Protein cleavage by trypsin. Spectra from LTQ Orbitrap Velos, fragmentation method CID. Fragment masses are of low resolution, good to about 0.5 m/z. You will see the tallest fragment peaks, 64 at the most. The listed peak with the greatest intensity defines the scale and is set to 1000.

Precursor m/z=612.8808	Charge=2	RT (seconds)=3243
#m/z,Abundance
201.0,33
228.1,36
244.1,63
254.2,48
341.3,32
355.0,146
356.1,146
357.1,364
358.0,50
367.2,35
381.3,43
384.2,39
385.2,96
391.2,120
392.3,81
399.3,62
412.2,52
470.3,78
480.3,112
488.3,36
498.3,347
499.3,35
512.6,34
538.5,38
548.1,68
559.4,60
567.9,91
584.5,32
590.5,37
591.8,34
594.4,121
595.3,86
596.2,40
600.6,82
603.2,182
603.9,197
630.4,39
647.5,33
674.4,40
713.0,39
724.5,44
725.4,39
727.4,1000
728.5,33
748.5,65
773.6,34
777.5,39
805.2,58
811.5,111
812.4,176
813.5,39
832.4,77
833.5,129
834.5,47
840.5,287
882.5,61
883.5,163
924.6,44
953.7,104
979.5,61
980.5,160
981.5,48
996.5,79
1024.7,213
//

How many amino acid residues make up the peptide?
Peptide length = 12 residues.

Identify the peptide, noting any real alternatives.
VTALLPAIVAEK (confidence 0.99)

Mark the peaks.
* 727.4 = y7+
* 498.3 = b5+
* 840.5 = y8+
* 1024.7 = y10+
* 603.9 = p-H2O++
* 480.3 = b5-H2O+
* 953.7 = y9+
* 385.2 = b4+
* 470.3 = a5+
* 244.1 = a3+
* 559.4 = y5+
* 254.2 = b3-H2O+
* 630.4 = y6+
* 367.2 = b4-H2O+
* 499.3 = b5+ isotope
* 201.0 = b2+
* 728.5 = y7+ isotope

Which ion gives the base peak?
The ion at m/z 727.4 is y7+, corresponding to the last 7 residues (PAIVAEK), charge 1+.

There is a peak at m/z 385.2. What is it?
m/z 385.2 is assigned as b4+, that is, the first 4 residues (VTAL), charge 1+.

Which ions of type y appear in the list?
y5, y6, y7, y8, y9 and y10.